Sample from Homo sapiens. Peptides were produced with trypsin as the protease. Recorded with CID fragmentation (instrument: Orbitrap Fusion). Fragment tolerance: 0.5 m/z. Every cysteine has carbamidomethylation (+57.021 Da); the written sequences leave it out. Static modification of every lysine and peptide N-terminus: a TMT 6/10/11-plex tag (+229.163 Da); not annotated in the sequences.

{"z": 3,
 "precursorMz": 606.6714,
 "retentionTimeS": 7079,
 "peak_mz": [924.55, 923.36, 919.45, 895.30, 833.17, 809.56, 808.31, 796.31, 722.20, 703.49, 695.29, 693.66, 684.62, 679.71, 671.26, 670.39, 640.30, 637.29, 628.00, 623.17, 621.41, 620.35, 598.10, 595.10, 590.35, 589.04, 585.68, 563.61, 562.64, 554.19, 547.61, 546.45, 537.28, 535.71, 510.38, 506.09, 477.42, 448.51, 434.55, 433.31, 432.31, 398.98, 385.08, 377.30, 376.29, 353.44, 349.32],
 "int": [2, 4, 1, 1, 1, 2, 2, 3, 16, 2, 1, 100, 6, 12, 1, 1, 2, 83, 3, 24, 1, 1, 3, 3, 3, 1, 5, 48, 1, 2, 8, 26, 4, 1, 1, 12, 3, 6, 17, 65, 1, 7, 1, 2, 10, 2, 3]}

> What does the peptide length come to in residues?
The peptide has 12 residues.

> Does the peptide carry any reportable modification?
No, nothing to report.

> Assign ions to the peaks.
* 349.32 = b4²⁺
* 376.29 = y1
* 377.30 = y1 iso1
* 398.98 = b5²⁺
* 433.31 = y2
* 448.51 = b6²⁺
* 506.09 = b7²⁺
* 537.28 = b3
* 546.45 = y3
* 547.61 = y3 iso1
* 563.61 = b8²⁺
* 628.00 = b9-H2O²⁺
* 637.29 = b9²⁺
* 693.66 = b10²⁺ or y4
* 722.20 = b11²⁺
* 796.31 = b5
* 808.31 = y5
* 923.36 = y6
* 924.55 = y6 iso1

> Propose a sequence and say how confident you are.
HGICVVDDFLGK
P(correct): 0.99
Not ruled out: nothing close

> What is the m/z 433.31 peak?
Assignment for m/z 433.31: y2, i.e. the last 2 residues (GK), charge 1+.

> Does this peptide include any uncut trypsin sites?
None were missed.

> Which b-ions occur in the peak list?
b3, b4, b5, b6, b7, b8, b9 and b11.